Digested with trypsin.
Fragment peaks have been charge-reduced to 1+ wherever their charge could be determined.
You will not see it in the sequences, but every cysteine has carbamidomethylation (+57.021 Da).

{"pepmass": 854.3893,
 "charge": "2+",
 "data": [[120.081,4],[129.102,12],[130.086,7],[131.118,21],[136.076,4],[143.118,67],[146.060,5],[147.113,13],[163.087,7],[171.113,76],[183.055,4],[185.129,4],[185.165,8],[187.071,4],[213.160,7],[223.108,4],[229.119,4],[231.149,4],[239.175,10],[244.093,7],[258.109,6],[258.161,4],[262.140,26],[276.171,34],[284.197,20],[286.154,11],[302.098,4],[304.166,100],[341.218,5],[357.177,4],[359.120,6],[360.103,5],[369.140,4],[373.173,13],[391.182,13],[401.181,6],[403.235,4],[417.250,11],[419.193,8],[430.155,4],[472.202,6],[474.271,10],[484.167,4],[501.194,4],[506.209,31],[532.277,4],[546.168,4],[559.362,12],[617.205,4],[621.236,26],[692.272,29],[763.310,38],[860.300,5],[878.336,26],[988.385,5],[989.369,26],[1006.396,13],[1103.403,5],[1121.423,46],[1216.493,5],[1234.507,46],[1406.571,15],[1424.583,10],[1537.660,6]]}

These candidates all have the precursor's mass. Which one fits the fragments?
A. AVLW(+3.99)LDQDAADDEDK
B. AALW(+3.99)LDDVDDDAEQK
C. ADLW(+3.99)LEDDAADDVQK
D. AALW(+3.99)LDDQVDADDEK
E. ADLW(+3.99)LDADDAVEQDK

Choice A (AVLW(+3.99)LDQDAADDEDK). b and y ions matched in the spectrum: 16 for A, 1 for B, 2 for C, 4 for D and 3 for E.

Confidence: 90%
Fragment matches:
- 147.113: y1
- 262.140: y2
- 391.182: y3
- 506.209: y4
- 621.236: y5
- 692.272: y6
- 763.310: y7
- 878.336: y8
- 1006.396: y9
- 1121.423: y10
- 1234.507: y11
- 1424.583: y12
- 1537.660: y13
- 171.113: b2
- 284.197: b3
- 474.271: b4
- 129.102: y1-H2O
- 130.086: y1-NH3
- 373.173: y3-H2O
- 988.385: y9-H2O
- 989.369: y9-NH3
- 1103.403: y10-H2O
- 1216.493: y11-H2O
- 1406.571: y12-H2O
- 143.118: a2
- 185.165: int(VL-CO)
- 187.071: int(DA)
- 213.160: int(VL)
- 229.119: int(LD)
- 244.093: int(DQ)
- 258.109: int(DAA)
- 276.171: int(LW(+3.99)-CO)
- 302.098: int(ADD)
- 304.166: int(LW(+3.99))
- 357.177: int(LDQ)
- 359.120: int(DQD)
- 360.103: int(DDE)
- 403.235: int(VLW(+3.99))
- 417.250: int(LW(+3.99)L)
- 419.193: int(W(+3.99)LD)
- 430.155: int(DQDA)
- 472.202: int(LDQD)
- 532.277: int(LW(+3.99)LD)